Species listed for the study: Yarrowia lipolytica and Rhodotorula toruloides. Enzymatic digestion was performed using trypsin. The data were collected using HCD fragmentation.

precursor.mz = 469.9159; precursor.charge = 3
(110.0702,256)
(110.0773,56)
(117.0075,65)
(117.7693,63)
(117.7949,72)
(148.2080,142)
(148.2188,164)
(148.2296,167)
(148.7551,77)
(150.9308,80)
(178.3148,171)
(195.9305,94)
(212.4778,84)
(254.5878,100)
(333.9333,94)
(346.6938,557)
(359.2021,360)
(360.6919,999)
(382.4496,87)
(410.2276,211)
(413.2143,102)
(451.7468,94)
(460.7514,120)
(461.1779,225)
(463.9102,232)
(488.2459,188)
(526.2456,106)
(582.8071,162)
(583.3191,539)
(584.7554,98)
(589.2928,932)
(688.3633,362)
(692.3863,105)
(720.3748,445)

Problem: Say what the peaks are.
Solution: 359.2021: y3 | 488.2459: y4 | 589.2928: y5 | 688.3633: y6 | 413.2143: y7++ | 582.8071: y10++ | 583.3191: b5 | 720.3748: b6 | 360.6919: b6++ | 410.2276: b7++ | 460.7514: b8++ | 451.7468: b8-H2O++ | 692.3863: a6 | 463.9102: parent-H2O+++ | 110.0702: imm H

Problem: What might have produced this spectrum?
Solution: {"SRPLEHVTEPSR": "99%"}

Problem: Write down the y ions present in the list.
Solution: y3, y4, y5, y6, y7 and y10.

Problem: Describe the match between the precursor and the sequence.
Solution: Error in ppm: -0.5 (calculated m/z 469.9162).

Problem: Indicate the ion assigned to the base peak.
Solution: m/z 360.6919: b6++, the first 6 residues (SRPLEH), charge 2+.

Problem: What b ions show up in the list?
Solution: b5, b6, b7 and b8.